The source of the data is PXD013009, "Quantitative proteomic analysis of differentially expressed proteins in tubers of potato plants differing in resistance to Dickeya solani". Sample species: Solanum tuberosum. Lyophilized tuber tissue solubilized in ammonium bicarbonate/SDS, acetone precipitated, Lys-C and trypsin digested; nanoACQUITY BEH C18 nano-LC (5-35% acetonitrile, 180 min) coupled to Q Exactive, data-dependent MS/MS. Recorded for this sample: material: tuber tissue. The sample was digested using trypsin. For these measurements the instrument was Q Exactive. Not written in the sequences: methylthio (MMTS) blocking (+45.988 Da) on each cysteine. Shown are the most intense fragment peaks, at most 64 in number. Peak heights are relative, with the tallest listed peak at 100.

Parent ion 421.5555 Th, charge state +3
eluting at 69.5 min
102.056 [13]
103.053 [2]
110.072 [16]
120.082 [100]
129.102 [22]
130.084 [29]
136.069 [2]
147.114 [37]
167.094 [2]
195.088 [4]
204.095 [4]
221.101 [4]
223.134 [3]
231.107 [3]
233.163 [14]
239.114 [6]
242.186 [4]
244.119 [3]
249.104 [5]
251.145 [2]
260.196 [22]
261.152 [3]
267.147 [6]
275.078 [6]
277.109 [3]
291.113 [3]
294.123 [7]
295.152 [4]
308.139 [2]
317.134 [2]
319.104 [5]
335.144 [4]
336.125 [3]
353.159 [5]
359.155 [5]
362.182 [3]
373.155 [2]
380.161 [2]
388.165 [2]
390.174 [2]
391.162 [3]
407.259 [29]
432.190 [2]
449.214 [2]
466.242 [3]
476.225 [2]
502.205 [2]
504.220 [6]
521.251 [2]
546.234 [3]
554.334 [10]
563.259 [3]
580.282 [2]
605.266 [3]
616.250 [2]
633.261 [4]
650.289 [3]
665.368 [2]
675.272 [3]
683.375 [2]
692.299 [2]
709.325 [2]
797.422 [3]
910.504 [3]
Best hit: NTHINEFFLK
Posterior probability: 99%
Formula: C59H87N15O16; Precursor error: -0.7 ppm; Intensity explained: 72%; Backbone bonds with an ion: 7 of 9; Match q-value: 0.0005; Precursor neutral mass: 1261.645 Da; Order not shown by the fragments: N1-H3
Identified fragments: 120.082 -> immonium F | 147.114 -> y1 | 407.259 -> y3 | 130.084 -> y1-17 | 260.196 -> y2 | 129.102 -> y1-18 | 110.072 -> immonium H | 102.056 -> immonium E | 554.334 -> y4 | 239.114 -> TH internal | 353.159 -> b3 | 221.101 -> TH-18 internal | 242.186 -> y2-18 | 335.144 -> b3-18 | 466.242 -> b4 | 910.504 -> y7 | 391.162 -> NEF internal | 336.125 -> b3-17 | 797.422 -> y6 | 563.259 -> b5-17 | 580.282 -> b5 | 449.214 -> b4-17 | 709.325 -> b6 | 683.375 -> y5 | 692.299 -> b6-17 | 665.368 -> y5-18